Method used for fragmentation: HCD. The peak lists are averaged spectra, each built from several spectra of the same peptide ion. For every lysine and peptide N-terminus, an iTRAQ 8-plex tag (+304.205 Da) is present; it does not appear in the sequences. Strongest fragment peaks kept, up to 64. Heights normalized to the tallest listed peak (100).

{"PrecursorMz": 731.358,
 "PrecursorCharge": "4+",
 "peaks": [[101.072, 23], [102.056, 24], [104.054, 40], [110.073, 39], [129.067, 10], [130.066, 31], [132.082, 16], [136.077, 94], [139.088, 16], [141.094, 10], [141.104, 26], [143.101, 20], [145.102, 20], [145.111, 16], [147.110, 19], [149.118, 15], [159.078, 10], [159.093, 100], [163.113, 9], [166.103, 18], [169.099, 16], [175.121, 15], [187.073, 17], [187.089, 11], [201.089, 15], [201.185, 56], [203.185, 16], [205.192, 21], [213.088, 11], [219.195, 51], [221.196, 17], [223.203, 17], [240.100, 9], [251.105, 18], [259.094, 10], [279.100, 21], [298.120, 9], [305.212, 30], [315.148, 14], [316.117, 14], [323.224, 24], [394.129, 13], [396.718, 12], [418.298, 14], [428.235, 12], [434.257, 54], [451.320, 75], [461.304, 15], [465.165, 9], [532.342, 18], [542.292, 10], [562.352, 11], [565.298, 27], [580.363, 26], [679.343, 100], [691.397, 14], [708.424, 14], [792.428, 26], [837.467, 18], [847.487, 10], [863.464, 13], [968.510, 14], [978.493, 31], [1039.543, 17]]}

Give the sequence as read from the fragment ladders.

The precursor sits at m/z 731.358 with charge 4+, so the neutral mass is 2921.403 Da.

y series, reading in from the C-terminus, initial value water plus a proton (19.018):
y1 451.320: +432.302 = K(+304.21)
y2 580.363: +129.043 = E
y3 708.424: +128.061 = Q
y4 837.467: +129.043 = E
y5 968.510: +131.043 = M
y6 1039.543: +71.033 = A
Subtracting the last y ion from MH+: 1882.87 = residues not identified by this step

We read the b series from the N-terminus, starting from a proton (1.007):
b1 434.257: +433.250 = E with the terminal +304.21
b2 565.298: +131.041 = M
b3 679.343: +114.045 = N
b4 792.428: +113.085 = L/I
b5 863.464: +71.036 = A
b6 978.493: +115.029 = D

Joining the ladders at b 978.493 and y 1039.543: 905.38 = residues not identified by this step

Reading, N- to C-terminus: EMNLAD<gap 905.38>AMEQEK (unresolved stretches are given as masses). Mass does not tell L from I, so L stands for either.

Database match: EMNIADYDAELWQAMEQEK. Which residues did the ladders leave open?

Gap 905.38 -> YDAELWQ (905.392)
Total: 2921.404 Da calculated, 2921.403 Da from the precursor.

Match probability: 99%
Ion assignments: 159.09: imm. W | 679.34: b3 | 136.08: imm. Y | 451.32: y1 | 434.26: b1 | 104.05: imm. M | 978.49: b6 | 305.21: tag ion | 565.30: b2 | 580.36: y2 | 792.43: b4 | 102.06: imm. E | 101.07: imm. Q | 279.10: int. DY | 837.47: y4 | 251.11: int. DY-CO | 187.07: int. AD | 1039.54: y6 | 201.09: int. AE | 708.42: y3 | 315.15: int. WQ | 691.40: y3-NH3 | 316.12: int. DAE | 968.51: y5 | 863.46: b5 | 394.13: int. DYD | 428.24: int. LWQ | 562.35: y2-H2O | 159.08: int. AD-CO | 465.17: int. ADYD